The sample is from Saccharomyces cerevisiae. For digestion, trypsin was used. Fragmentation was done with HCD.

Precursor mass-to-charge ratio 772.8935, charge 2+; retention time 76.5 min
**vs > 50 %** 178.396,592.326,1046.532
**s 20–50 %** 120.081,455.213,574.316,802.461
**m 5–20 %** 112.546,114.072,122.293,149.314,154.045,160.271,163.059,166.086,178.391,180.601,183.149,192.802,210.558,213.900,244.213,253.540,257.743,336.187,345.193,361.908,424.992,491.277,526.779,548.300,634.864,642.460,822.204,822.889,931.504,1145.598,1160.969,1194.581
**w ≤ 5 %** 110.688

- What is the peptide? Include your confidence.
  (+304.21)-DATPIEDVFSF
Probability: 0.99

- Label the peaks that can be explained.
  immonium F 120.081
y1 166.086
int(PIED) 455.213
b2 491.277
b3-H2O 574.316
b3 592.326
b5 802.461
b6 931.504
b7 1046.532
b8 1145.598

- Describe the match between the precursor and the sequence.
  The error is -0.4 ppm relative to the theoretical m/z of 772.8938.

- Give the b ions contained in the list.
  b2, b3, b5, b6, b7 and b8.